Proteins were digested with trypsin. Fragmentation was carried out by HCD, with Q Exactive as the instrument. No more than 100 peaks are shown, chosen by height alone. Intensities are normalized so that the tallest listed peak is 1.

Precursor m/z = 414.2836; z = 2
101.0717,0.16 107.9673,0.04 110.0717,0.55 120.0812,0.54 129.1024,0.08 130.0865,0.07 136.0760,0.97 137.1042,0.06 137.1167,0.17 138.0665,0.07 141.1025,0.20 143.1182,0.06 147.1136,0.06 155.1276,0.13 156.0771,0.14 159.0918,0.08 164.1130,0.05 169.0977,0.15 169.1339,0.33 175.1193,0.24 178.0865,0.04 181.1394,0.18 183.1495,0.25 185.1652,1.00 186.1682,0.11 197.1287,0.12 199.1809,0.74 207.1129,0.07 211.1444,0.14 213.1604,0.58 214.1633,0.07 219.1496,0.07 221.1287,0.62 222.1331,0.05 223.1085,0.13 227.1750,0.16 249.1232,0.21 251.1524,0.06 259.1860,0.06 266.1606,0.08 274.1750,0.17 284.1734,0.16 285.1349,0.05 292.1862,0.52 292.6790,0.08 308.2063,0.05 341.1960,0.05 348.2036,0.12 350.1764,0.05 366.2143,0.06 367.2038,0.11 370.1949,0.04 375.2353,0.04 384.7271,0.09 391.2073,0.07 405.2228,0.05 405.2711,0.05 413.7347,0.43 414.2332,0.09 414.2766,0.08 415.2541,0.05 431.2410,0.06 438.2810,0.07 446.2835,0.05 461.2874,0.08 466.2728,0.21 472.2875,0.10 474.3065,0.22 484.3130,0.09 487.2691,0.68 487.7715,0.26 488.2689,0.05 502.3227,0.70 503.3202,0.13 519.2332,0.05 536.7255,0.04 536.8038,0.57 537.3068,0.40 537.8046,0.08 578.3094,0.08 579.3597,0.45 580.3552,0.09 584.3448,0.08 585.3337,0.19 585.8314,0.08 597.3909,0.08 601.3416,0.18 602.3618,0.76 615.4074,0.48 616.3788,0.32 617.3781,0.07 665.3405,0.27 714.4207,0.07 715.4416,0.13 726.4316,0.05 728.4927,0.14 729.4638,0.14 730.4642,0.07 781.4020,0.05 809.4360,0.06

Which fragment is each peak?
110.07: imm H, 137.12: y1-H2O, 155.13: y1, 185.17: a2, 186.17: a2 13C, 213.16: b2, 214.16: b2 13C, 274.18: y2-H2O, 292.19: y2, 308.21: y5++, 348.20: int PLH, 405.27: y3, 461.29: int LPLH, 484.31: y4-H2O, 502.32: y4, 615.41: y5, 728.49: y6

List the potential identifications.
VLLPLHK[Label:13C(6)15N(2)]
Probability: 0.99